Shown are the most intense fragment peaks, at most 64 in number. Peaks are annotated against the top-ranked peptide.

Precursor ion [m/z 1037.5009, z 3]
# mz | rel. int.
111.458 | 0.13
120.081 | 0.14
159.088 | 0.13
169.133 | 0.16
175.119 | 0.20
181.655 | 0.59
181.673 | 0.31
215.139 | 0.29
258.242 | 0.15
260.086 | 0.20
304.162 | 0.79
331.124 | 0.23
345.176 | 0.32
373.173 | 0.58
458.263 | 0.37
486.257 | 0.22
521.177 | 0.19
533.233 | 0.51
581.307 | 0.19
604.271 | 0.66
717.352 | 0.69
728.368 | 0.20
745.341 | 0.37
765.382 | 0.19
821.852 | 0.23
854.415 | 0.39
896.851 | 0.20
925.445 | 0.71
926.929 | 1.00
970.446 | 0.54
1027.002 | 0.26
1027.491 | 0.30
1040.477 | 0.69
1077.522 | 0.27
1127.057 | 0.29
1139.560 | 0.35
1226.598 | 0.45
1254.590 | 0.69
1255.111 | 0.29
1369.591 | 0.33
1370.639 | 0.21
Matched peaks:
  926.929 y17²⁺
  304.162 y2
  925.445 y9
  717.352 y7
  1040.477 y10
  1254.590 y12
  604.271 y6
  373.173 b4
  970.446 y18²⁺
  533.233 y5
  854.415 y8
  745.341 b8
  458.263 a5
  1139.560 y11
  1369.591 y13
  345.176 a4
  1127.057 y21²⁺
  215.139 int(TL)
  1077.522 y20²⁺
  1027.002 y19²⁺
  821.852 y15²⁺
  486.257 b5
  260.086 int(SDG)
  175.119 y1
Match: LSDGLSDGIVTLSPLC(+57.02)LDDVDAHLAGGDER - secure
Monoisotopic mass: 3109.4874 Da; Intensity explained: 73%; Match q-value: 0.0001; Observed mass: 3109.481 Da; Order not shown by the fragments: L1-G4, S6-G8, P14-L15, C16-L17, G26-D28

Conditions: The sample was obtained from Mycobacterium tuberculosis H37Rv. The digest was prepared with trypsin. Instrument for these spectra: Orbitrap Eclipse.